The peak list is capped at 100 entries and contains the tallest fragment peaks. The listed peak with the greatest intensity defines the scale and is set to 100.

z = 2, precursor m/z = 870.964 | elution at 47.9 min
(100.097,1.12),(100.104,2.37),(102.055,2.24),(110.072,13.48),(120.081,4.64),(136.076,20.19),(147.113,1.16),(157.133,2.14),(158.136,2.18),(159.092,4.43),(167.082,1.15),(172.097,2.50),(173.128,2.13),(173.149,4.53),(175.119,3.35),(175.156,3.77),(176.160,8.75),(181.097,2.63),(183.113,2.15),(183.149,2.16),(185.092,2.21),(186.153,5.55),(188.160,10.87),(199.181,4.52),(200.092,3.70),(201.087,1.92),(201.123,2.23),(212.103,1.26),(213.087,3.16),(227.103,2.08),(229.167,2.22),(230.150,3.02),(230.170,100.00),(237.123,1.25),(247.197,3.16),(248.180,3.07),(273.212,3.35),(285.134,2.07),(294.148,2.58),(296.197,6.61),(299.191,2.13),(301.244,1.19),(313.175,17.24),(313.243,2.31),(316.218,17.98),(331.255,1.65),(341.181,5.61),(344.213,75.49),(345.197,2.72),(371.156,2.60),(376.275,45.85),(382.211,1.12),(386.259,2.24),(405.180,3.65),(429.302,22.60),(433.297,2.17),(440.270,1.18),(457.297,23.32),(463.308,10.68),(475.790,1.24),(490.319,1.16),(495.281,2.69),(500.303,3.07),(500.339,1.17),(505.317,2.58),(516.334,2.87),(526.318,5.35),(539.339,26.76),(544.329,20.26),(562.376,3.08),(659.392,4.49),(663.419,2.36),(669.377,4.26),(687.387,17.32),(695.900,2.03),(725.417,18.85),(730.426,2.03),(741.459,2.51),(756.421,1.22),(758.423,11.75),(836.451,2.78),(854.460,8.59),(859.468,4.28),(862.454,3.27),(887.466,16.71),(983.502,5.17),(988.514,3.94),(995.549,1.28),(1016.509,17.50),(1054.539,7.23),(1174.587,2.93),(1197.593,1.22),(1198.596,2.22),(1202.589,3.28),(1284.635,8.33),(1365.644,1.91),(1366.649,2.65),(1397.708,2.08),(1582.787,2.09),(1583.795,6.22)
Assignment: [+229.1629]-NISE[+14.0157]AEEWYK[+229.1629] (probable)
Modified residues: a TMT 6/10/11-plex tag on the N-terminus, methylation on E4 and a TMT 6/10/11-plex tag on K10 | Chemical formula: C74[13C]8H123N15[15N]2O24 | Theoretical neutral mass: 1739.9136 Da | Matched intensity: 72% | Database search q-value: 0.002 | Organism: Mus musculus | Observed mass: 1739.913 Da | Order not fixed by the main ion series: none
Peak annotations: imm. E (102.055), imm. Y (136.076), imm. W (159.092), int. IS-CO (173.128), int. IS-H2O (183.113), int. AE (201.087), int. IS (201.123), tag ion (230.170), a1 (316.218), b1 (344.213), y1 (376.275), a2 (429.302), b2-NH3 (440.270), b2 (457.297), a3 (516.334), b3-H2O (526.318), y2 (539.339), b3 (544.329), a4 (659.392), b4-H2O (669.377), b4 (687.387), y3 (725.417), a5 (730.426), b5 (758.423), y4-H2O (836.451), y4 (854.460), a6 (859.468), parent-NH3^2 (862.454), b6 (887.466), y5 (983.502), a7 (988.514), b7 (1016.509), y6 (1054.539), a8 (1174.587), y7 (1197.593), b8 (1202.589), y8 (1284.635), b9 (1365.644), b9 isotope (1366.649), y9 (1397.708)

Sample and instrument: Sample: Mus musculus. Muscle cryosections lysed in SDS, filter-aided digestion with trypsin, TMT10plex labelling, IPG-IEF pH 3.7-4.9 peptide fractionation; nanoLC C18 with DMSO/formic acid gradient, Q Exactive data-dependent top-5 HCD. Cleaved with trypsin. Fragmentation by HCD; spectra measured on Q Exactive.